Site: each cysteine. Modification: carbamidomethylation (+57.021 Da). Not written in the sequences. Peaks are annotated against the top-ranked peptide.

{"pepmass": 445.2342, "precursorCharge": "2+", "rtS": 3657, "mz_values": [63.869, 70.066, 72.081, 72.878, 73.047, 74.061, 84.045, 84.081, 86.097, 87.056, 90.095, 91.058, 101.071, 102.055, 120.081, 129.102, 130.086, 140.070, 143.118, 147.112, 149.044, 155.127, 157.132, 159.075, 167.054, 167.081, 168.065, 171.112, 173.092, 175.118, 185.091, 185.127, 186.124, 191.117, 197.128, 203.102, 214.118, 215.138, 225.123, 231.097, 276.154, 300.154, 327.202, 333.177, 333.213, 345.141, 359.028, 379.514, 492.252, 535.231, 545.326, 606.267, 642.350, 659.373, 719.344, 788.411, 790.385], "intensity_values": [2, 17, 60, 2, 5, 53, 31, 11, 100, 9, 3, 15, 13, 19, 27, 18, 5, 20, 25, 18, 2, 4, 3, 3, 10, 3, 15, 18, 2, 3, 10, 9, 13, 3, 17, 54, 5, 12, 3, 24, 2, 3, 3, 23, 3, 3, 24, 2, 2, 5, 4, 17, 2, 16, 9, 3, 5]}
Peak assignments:
ion	m/z
y1 +K	147.112
y2 +E	276.154
y3 +G	333.177
y5 +VL	545.326
y6 +N	659.373
y7 +Q(deam)	788.411
b2 +TQ(deam)	231.097
b3 +N	345.141
y1-H2O	129.102
y1-NH3	130.086
y6-NH3	642.350
a1	74.061
a2	203.102
internal LG-CO	143.118
internal LG	171.112
internal NV-CO	186.124
internal NV	214.118
internal LGE	300.154
internal NVL	327.202
imm V	72.081
imm E-H2O	84.045
imm K-NH3	84.081
imm L/I	86.097
imm N	87.056
imm E	102.055
Top hit: TQ(deam)NVLGEK 0.99
Monoisotopic mass: 888.4553 Da
Mass error: -1.6 ppm
Bonds covered: 6 of 7
Taxon: Homo sapiens

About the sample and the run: The sample material stems from Homo sapiens. Sample details: method: SILAC spike-in standard, Q Exactive LC-MS/MS. For digestion, trypsin was used. For these spectra the fragmentation method was HCD.